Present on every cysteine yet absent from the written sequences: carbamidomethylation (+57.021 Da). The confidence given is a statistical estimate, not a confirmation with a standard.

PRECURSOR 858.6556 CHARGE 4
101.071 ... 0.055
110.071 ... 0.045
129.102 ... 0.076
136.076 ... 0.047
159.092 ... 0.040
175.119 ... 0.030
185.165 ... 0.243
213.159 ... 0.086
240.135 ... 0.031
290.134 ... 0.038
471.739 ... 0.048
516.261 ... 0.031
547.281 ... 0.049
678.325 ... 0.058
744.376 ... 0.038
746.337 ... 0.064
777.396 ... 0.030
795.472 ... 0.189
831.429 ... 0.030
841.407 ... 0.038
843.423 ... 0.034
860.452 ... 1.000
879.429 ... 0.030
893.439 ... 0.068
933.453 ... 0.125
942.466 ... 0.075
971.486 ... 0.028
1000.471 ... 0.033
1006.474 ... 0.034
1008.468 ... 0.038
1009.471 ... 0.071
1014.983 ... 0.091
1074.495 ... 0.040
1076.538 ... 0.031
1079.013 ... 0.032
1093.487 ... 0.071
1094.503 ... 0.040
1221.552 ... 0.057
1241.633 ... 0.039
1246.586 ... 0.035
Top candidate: VLDDAVGIDHGFM(+15.99)TTIHSYTGDQPTLDTMHK
Conf.: possible, 60%
Also possible: none
Neutral mass: 3430.593 Da
Peak identities: 101.071 = immonium Q | 110.071 = immonium H | 129.102 = y1-H2O | 136.076 = immonium Y | 185.165 = a2 | 213.159 = b2 | 471.739 = y8 2+ | 516.261 = y4 | 744.376 = y6 | 942.466 = y8 | 1006.474 = b28 3+ | 1014.983 = y18-NH3 2+
Likely also present: WMSLVKPAAEQIQSNDVMTAAER (3+, m/z 859.08): 175.119 = y1 | 547.281 = y5 | 678.325 = y6 | 777.396 = y7 | 1093.487 = y10 | 1221.552 = y11 | 1241.633 = b11

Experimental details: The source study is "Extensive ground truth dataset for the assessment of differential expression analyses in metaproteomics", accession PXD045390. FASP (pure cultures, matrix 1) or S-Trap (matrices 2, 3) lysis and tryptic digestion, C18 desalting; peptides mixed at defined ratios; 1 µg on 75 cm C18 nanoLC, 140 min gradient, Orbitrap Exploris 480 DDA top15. The digestion used trypsin. For these measurements the instrument was Orbitrap Exploris 480 and fragmentation was done by HCD.